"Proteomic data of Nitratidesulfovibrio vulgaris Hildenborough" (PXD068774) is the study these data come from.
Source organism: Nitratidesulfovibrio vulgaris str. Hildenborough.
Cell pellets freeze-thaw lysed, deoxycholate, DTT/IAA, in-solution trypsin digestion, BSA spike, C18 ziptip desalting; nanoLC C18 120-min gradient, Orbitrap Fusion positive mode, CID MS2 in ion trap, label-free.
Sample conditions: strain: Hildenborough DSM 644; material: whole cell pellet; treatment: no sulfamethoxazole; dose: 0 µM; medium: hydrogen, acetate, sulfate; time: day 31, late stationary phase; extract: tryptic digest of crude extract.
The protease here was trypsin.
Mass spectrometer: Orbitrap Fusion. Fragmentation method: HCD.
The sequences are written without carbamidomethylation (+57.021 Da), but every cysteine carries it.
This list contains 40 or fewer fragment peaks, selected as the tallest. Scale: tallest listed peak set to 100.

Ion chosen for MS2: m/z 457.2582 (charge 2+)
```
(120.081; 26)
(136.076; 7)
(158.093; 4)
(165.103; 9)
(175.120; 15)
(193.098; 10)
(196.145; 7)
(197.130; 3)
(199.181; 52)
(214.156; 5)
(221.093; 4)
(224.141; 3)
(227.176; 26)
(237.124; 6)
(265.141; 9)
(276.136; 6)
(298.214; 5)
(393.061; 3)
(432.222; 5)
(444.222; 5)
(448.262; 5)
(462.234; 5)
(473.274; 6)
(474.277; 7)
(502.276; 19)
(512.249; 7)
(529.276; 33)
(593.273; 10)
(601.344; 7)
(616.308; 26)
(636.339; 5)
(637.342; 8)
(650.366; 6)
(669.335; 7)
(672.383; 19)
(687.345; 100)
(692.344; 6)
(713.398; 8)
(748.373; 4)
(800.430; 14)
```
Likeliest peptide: LLASPAGER
Match confidence: high, 99%
Runners-up: none
Modified residues: none | Calculated mass: 912.5029 Da | Cleavages seen: 6 of 8 | Protein match: HD domain/sensory box protein (DVU_1020, Q72DA9) | Location: 683-691 | Organism: Nitratidesulfovibrio vulgaris | Observed mass: 912.502 Da | Order not shown by the fragments: A6-E8
Peak labels:
687.345 → y7
199.181 → a2
529.276 → y5
227.176 → b2
616.308 → y6
175.120 → y1
800.430 → y8
265.141 → y5 2+
512.249 → y5-NH3
669.335 → y7-H2O
298.214 → b3
432.222 → y4
158.093 → y1-NH3